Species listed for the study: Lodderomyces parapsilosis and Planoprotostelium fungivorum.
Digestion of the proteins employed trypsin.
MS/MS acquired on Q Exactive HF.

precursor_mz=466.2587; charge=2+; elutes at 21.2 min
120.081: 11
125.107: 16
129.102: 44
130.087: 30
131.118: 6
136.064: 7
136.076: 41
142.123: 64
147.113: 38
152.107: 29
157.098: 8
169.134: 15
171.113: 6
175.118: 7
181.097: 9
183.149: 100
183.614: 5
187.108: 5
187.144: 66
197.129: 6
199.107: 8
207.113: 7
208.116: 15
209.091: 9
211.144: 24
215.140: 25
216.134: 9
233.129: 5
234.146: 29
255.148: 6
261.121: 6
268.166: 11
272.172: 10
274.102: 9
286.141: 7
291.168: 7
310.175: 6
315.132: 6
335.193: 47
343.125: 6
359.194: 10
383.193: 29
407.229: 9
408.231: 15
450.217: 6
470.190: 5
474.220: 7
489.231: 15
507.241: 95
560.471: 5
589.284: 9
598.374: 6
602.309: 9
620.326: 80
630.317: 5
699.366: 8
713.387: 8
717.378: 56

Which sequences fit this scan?
LTPLGDTSK
ID confidence: 99%
Competing matches: -

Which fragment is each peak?
147.113 = y1, 234.146 = y2, 335.193 = y3, 450.217 = y4, 507.241 = y5, 620.326 = y6, 717.378 = y7, 359.194 = y7 2+, 215.140 = b2, 129.102 = y1-H2O, 130.087 = y1-NH3, 216.134 = y2-H2O, 489.231 = y5-H2O, 602.309 = y6-H2O, 699.366 = y7-H2O, 197.129 = b2-H2O, 187.144 = a2, 171.113 = int. LG, 181.097 = int. TP-H2O, 183.149 = int. PL-CO, 199.107 = int. TP, 211.144 = int. PL, 268.166 = int. PLG, 274.102 = int. GDT, 286.141 = int. LGD, 383.193 = int. PLGD

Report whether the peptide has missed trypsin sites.
The peptide contains none.

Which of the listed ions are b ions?
b2.

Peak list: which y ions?
y1, y2, y3, y4, y5, y6 and y7.